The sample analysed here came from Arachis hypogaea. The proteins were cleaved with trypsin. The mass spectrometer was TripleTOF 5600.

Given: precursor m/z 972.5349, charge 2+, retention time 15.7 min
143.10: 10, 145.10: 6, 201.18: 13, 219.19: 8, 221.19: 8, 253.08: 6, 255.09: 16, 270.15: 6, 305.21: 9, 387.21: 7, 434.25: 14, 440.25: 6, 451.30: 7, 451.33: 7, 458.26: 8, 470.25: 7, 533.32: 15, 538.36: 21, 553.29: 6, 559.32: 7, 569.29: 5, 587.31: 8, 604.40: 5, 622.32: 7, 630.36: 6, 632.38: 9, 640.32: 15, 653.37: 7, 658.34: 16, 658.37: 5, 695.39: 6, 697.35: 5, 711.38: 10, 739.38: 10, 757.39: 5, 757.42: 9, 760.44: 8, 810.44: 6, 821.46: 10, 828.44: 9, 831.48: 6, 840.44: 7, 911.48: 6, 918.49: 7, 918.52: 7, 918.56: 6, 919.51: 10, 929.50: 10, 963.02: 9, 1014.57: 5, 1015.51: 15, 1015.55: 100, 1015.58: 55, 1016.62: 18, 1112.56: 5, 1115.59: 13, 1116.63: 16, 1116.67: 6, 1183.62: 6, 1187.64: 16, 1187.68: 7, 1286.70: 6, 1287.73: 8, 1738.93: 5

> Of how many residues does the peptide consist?
17 residues in total.

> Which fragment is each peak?
451.33	y1 +K[+304.2054]
538.36	y2 +S
653.37	y3 +D
821.46	y5 +PA
918.52	y6 +P
1015.58	y7 +P
1116.63	y8 +T
1187.64	y9 +A
1286.70	y10 +V
458.26	b5
587.31	b6 +E
658.34	b7 +A
757.42	b8 +V
828.44	b9 +A
929.50	b10 +T
440.25	b5-H2O
569.29	b6-H2O
640.32	b7-H2O
810.44	b9-H2O
911.48	b10-H2O

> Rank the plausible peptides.
SSLVAEAVATPPPADSK[+304.2054]
Estimated probability: 99%

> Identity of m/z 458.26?
The peak at m/z 458.26 is b5: the first 5 residues (SSLVA), charge 1+.

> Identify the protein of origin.
Translation elongation factor EF1B beta/delta subunit guanine nucleotide exchange domain-containing protein (Ahy_B09g095099, A0A444XCY9), residues 87 to 103; number of other genes with the same peptide: 1.

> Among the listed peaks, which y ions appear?
y1, y2, y3, y5, y6, y7, y8, y9 and y10.